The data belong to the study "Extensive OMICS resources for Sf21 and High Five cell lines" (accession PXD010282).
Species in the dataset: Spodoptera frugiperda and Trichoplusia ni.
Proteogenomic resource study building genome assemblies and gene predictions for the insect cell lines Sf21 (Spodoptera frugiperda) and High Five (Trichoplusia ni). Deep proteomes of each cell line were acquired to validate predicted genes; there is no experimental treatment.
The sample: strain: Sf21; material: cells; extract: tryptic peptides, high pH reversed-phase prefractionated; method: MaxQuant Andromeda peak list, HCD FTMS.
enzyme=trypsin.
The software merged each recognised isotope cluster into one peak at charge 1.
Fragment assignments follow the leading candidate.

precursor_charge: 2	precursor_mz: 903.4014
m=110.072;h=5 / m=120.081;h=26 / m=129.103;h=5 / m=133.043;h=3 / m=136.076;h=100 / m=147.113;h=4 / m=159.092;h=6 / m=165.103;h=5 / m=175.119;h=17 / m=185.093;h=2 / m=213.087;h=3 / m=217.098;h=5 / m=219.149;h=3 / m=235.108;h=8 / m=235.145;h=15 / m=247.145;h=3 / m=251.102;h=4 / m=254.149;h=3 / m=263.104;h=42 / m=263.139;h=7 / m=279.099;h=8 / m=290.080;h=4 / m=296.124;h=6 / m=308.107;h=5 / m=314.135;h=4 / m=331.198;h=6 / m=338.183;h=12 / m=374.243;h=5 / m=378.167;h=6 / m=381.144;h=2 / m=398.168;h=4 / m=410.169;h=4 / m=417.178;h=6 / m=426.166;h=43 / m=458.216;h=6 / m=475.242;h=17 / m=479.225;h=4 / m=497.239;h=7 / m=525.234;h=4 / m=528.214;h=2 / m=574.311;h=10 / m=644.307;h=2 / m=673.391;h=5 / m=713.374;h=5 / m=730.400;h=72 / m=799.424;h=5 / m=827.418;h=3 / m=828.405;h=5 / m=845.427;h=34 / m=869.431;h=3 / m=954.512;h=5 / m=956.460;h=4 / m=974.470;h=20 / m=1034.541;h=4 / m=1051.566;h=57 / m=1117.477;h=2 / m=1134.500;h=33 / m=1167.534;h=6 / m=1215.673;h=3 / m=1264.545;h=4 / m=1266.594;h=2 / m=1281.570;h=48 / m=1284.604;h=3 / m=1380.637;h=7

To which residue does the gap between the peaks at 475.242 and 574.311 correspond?
A gap of 99.069 fits valine (V), residue mass 99.068.

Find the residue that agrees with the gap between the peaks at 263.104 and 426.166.
The spacing of 163.062 matches tyrosine (Y), whose residue mass is 163.063.

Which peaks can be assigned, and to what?
175.119 y1 +R, 338.183 y2 +Y, 475.242 y3 +H, 574.311 y4 +V, 730.400 y6 +GV, 845.427 y7 +N[Deamidated], 974.470 y8 +E, 1134.500 y9 +C[Carbamidomethyl], 1281.570 y10 +F, 1380.637 y11 +V, 263.104 b2 +FD, 426.166 b3 +Y, 525.234 b4 +V, 458.216 y3-17, 713.374 y6-17, 828.405 y7-17, 956.460 y8-18, 479.225 y8-17^2, 1117.477 y9-17, 1264.545 y10-17, 235.108 a2, 398.168 a3, 497.239 a4, 219.149 int(VF-28), 235.145 int(YV-28), 247.145 int(VF), 251.102 int(DY-28), 263.139 int(YV), 279.099 int(DY), 290.080 int(C[Carbamidomethyl]E), 308.107 int(FC[Carbamidomethyl]), 378.167 int(DYV), 110.072 immonium H, 120.081 immonium F, 133.043 immonium C(cam), 136.076 immonium Y

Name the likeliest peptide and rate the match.
#1 FDYVFC[Carbamidomethyl]EN[Deamidated]GVVHYR (very strong)

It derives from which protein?
Phosphomannomutase (SFRICE_009925, A0A2H1WVB5, Spodoptera frugiperda), residues 90 to 103; it is shared, with other genes numbering 1.

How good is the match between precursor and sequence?
By calculation the m/z is 903.4012, which means an error of +0.2 ppm.

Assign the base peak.
At m/z 136.076 the ion is immonium Y, which denotes the immonium ion of tyrosine.